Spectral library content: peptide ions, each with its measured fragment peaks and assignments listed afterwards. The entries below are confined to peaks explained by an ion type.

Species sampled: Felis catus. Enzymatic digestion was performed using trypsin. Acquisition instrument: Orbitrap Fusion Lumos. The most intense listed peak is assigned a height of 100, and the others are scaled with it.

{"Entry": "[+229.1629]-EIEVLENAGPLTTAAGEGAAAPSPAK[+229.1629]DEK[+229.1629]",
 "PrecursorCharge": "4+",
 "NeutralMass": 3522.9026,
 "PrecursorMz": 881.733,
 "peaks": [[183.149,40,"int(PL-CO)"],[211.143,22,"int(PL)"],[230.169,58,"tag ion"],[294.181,13,"int(PLT-H2O)"],[312.190,17,"int(PLT)"],[376.275,71,"y1"],[505.318,20,"y2"],[573.348,26,"y6 2+"],[601.339,16,"b3"],[665.391,100,"y8 2+"],[700.406,34,"b4"],[700.909,36,"y9 2+"],[736.425,16,"y10 2+"],[800.459,40,"y12 2+"],[813.490,21,"b5"],[893.488,37,"y14 2+"],[929.006,18,"y15 2+"],[942.528,19,"b6"],[1056.571,32,"b7"],[1127.610,26,"b8"],[1167.605,13,"b9-NH3"],[1184.632,55,"b9"],[1329.776,29,"y8"]]}
Probability: 99%

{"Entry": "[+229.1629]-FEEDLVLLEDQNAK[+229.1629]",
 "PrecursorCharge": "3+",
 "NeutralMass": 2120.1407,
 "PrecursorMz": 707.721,
 "peaks": [[120.080,28,"Imm-F"],[230.170,42,"tag ion"],[358.161,8,"int(EDL)"],[376.275,77,"y1"],[447.312,35,"y2"],[561.354,27,"y3"],[635.319,12,"b3"],[672.382,15,"y4-NH3"],[689.409,13,"y4"],[750.349,62,"b4"],[787.414,11,"y5-NH3"],[804.436,25,"y5"],[863.432,89,"b5"],[933.481,19,"y6"],[934.506,18,"a6"],[962.502,100,"b6"],[1075.585,34,"b7"]]}
Probability: 99%

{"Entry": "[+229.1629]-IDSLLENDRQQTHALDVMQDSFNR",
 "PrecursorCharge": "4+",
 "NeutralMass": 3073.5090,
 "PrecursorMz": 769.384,
 "peaks": [[110.071,58,"Imm-H"],[175.118,11,"y1"],[230.169,30,"tag ion"],[458.280,19,"b2"],[523.261,40,"y4"],[545.313,12,"b3"],[593.977,24,"b13 3+"],[617.656,20,"b14 3+"],[638.288,25,"y5"],[658.396,24,"b4"],[693.693,100,"b16 3+"],[749.320,12,"y6-NH3"],[766.346,35,"y6"],[771.408,36,"b11 2+"],[771.481,15,"b5"],[812.927,42,"b12-H2O 2+"],[821.932,92,"b12 2+"],[890.462,14,"b13 2+"],[897.386,45,"y7"],[996.454,28,"y8"],[1040.035,28,"b16 2+"],[1111.481,31,"y9"],[1224.564,20,"y10"],[1295.602,13,"y11"]]}
Probability: 99%

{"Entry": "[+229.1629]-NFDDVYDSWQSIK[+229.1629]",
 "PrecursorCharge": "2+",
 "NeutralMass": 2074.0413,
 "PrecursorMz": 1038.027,
 "peaks": [[159.091,15,"Imm-W"],[230.170,100,"tag ion"],[316.218,10,"a1"],[344.213,42,"b1"],[376.275,70,"y1"],[489.360,16,"y2"],[491.281,17,"b2"],[576.390,34,"y3"],[606.307,41,"b3"],[721.334,74,"b4"],[977.560,31,"y6"],[978.564,32,"y6 isotope"],[1098.491,32,"b7"],[1185.529,14,"b8"]]}
Probability: 99%